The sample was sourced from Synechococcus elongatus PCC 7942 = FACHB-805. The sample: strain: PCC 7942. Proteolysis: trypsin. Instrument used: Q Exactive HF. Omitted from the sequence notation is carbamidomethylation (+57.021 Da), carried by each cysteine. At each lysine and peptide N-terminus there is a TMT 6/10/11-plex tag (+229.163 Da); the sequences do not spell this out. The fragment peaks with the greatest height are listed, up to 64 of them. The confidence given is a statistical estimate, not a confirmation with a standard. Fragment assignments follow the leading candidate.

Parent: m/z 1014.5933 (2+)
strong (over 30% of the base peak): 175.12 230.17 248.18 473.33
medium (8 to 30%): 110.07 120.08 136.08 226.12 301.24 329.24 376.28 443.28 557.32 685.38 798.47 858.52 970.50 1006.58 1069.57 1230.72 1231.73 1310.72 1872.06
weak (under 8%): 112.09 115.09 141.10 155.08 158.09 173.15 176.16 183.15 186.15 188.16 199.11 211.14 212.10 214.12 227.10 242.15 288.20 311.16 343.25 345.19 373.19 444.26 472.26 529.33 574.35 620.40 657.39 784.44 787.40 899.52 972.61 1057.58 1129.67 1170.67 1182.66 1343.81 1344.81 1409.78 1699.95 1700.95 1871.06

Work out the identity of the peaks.
175.12 = y1, 288.20 = y2, 858.52 = y8, 1129.67 = y11, 1230.72 = y12, 1343.81 = y13, 1699.95 = y16, 329.24 = b1, 443.28 = b2, 557.32 = b3, 685.38 = b4, 798.47 = b5, 899.52 = b6, 1057.58 = b8, 1170.67 = b9, 158.09 = y1-17, 301.24 = a1, 529.33 = a3, 657.39 = a4, 226.12 = int(PGA), 373.19 = int(PGAF), 472.26 = int(PGAFV), 112.09 = Imm-R-17, 120.08 = Imm-F, 230.17 = intact tag, 1231.73 = y12 isotope, 1344.81 = y13 isotope, 1700.95 = y16 isotope

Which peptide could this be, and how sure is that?
VNNQLTGTLPGAFVVLR
Confidence: 99%
Next best: none close